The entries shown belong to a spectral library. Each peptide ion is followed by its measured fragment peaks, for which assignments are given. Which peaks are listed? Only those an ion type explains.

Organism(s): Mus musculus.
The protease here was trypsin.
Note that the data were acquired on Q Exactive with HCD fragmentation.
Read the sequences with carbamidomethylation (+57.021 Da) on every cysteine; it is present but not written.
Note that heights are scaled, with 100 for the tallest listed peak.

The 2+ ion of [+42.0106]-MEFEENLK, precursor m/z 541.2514
84.04 [36%] [Imm-E-H2O] | 84.08 [11%] [Imm-K-NH3] | 86.10 [100%] [Imm-L/I] | 87.06 [6%] [Imm-N] |
102.06 [65%] [Imm-E] | 104.05 [42%] [Imm-M] | 120.08 [62%] [Imm-F] | 129.10 [25%] [y1-H2O] |
130.09 [7%] [y1-NH3] | 146.06 [66%] [a1] | 147.11 [24%] [y1] | 174.06 [30%] [b1] |
260.20 [5%] [y2] | 374.24 [9%] [y3] | 485.27 [8%] [y4-H2O] | 503.28 [27%] [y4] |
614.32 [13%] [y5-H2O] | 632.32 [26%] [y5] | 779.39 [12%] [y6] | 908.44 [10%] [y7]
How sure: probable